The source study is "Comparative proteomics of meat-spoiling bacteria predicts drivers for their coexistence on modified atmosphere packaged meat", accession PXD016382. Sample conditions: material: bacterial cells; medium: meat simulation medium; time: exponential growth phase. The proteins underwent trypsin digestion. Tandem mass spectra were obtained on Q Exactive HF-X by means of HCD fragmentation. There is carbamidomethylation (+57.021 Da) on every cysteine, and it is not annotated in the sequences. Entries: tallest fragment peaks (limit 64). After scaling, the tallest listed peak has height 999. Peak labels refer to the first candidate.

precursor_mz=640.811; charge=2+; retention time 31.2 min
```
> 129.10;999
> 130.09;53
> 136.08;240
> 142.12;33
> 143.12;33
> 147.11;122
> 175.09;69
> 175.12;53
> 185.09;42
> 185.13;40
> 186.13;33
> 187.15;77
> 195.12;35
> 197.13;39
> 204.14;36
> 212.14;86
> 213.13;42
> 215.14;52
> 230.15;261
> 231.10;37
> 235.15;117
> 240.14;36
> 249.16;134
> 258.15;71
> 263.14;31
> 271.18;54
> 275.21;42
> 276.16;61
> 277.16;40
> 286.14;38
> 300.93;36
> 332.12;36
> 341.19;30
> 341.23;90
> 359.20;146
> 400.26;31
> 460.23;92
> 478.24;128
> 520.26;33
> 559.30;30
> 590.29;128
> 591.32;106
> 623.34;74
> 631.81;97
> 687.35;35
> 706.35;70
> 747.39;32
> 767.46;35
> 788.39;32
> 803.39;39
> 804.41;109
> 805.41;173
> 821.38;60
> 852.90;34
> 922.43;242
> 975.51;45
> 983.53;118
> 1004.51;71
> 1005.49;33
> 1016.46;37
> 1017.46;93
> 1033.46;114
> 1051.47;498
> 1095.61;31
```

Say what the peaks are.
147.11 [y1] | 276.16 [y2] | 478.24 [y3] | 591.32 [y4] | 706.35 [y5] | 821.38 [y6] | 922.43 [y7] | 1051.47 [y8] | 590.29 [y9++] | 230.15 [b2] | 359.20 [b3] | 803.39 [b7] | 129.10 [y1-H2O] | 130.09 [y1-NH3] | 258.15 [y2-H2O] | 460.23 [y3-H2O] | 1033.46 [y8-H2O] | 212.14 [b2-H2O] | 213.13 [b2-NH3] | 341.19 [b3-H2O] | 631.81 [precursor-H2O++] | 231.10 [int. ET]

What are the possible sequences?
TKETDDIW[Oxidation]EK - 90%

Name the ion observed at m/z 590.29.
m/z 590.29 = y9++; the last 9 residues (KETDDIWEK), charge 2+.

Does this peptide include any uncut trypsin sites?
Yes; the enzyme missed 1, after K2.

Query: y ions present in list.
y1, y2, y3, y4, y5, y6, y7, y8 and y9.